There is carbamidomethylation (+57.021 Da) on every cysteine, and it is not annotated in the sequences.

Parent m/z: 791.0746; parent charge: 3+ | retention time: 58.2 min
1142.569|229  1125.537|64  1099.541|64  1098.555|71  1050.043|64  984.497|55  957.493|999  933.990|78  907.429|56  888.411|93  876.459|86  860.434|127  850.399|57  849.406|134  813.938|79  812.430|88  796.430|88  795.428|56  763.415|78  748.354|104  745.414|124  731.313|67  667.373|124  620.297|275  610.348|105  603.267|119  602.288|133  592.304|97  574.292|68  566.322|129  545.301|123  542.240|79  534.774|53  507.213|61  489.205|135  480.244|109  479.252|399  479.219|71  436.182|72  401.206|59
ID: GNTYALQTGPLLGQPDSLELQR
Confidence in the match: 99%
Modified residues: none
Formula: C103H167N29O35
Calculated monoisotopic mass: 2370.2179 Da
Matched intensity: 76%
Backbone bonds with an ion: 11 of 21
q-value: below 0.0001
Order taken from the database: G1-T3, G9-L12, G13-Q14, S17-L18, E19-R22
Matched peaks: 545.30 [y4] | 745.41 [y6] | 860.43 [y7] | 957.49 [y8] | 479.25 [y8^2] | 1142.57 [y10] | 812.43 [y15^2] | 876.46 [y16^2] | 1050.04 [y19^2] | 436.18 [b4] | 507.21 [b5] | 620.30 [b6] | 748.35 [b7] | 849.41 [b8] | 534.77 [y9-NH3^2] | 1125.54 [y10-NH3] | 489.21 [b5-H2O] | 602.29 [b6-H2O] | 603.27 [b6-NH3] | 888.41 [b9-H2O] | 1098.56 [b11-H2O] | 1099.54 [b11-NH3] | 479.22 [a5] | 592.30 [a6] | 542.24 [int PDSLE]

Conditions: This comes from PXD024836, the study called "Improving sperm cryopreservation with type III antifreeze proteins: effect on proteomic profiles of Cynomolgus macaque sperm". Sample details: organism: Macaca fascicularis; material: sperm. Proteolytic enzyme: trypsin. The mass spectrometer used for acquisition was timsTOF Pro.